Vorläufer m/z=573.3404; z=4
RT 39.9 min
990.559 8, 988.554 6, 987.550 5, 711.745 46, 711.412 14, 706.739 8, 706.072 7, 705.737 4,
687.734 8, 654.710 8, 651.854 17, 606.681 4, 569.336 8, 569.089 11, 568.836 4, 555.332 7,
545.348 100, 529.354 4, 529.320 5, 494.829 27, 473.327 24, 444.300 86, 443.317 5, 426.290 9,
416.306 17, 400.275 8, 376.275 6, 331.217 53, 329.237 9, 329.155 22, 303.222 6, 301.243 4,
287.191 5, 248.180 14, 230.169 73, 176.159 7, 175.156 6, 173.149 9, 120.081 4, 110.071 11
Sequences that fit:
- [TMT6plex]-VNNSGK[TMT6plex]EDASK[TMT6plex]PK[TMT6plex] (confidence 0.90)
Mods: a TMT 6/10/11-plex tag on the N-terminus, a TMT 6/10/11-plex tag on K6, a TMT 6/10/11-plex tag on K11 and a TMT 6/10/11-plex tag on K13
Calculated monoisotopic mass: 2289.3464 Da
Backbone bonds with an ion: 4 of 12
Taxon: Mus musculus
Measured neutral mass: 2289.332 Da
Order not shown by the fragments: N2-D8, A9-K11
Interpreted peaks: 230.169: whole tag; 301.243: a(1); 329.237: b(1); 376.275: y(1); 473.327: y(2); 494.829: y(5)^2+; 568.836: prec-18^4+; 569.089: prec-17^4+; 569.336: prec-17^4+ iso1; 606.681: b(11)^3+; 651.854: b(8)^2+; 654.710: y(12)^3+

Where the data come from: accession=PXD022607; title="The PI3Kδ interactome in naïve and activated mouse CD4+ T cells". The origin of the sample is Mus musculus. Sample details: material: CD4+ T cell blasts; extract: streptavidin affinity purification; mixed: p110δ-AviTag vs control pull-down, unstimulated vs TCR-stimulated. The protease here was trypsin. The mass spectrometer used was Q Exactive Plus, with HCD as the fragmentation method.